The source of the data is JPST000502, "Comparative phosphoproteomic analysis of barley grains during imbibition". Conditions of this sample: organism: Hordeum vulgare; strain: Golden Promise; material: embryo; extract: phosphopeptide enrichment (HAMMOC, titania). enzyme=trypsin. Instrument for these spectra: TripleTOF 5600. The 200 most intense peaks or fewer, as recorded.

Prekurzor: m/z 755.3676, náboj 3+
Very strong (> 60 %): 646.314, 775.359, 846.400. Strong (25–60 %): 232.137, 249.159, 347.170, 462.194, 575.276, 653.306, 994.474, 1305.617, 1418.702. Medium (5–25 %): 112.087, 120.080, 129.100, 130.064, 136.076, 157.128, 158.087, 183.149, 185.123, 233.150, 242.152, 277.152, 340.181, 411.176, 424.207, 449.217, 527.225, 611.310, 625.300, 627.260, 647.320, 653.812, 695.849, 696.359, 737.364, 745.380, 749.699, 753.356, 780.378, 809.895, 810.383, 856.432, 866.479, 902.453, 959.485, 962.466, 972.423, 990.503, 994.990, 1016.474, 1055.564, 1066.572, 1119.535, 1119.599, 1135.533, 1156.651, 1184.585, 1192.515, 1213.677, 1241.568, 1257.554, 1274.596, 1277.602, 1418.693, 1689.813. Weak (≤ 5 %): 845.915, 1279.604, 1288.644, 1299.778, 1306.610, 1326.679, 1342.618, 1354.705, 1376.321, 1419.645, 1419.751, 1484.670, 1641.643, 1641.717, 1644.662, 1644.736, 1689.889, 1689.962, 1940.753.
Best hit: LYM[+15.9949]EARPLEEGLAEAIDDGR
Conf.: 0.99
Other candidates: nothing close
Chemical formula: C96H154N26O35S
Calculated monoisotopic mass: 2263.0791 Da
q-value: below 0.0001
Measured neutral mass: 2263.081 Da
Peaks accounted for: 232.137 (y2), 347.170 (y3), 462.194 (y4), 575.276 (y5), 646.314 (y6), 775.359 (y7), 846.400 (y8), 959.485 (y9), 1274.596 (y12), 856.432 (y16²⁺), 994.474 (y18²⁺), 277.152 (b2), 780.378 (b6), 990.503 (b8), 1119.535 (b9), 1305.617 (b11), 653.306 (b11²⁺), 1418.702 (b12), 745.380 (b13²⁺), 809.895 (b14²⁺), 1689.813 (b15), 1257.554 (y12-NH3), 1354.705 (b12-CH4SO), 249.159 (a2), 749.699 (prec-NH3³⁺), 242.152 (internal GLA), 112.087 (R-NH3 immonium), 136.076 (Y immonium), 647.320 (y6 isotope), 653.812 (b11²⁺ isotope), 1306.610 (b11 isotope)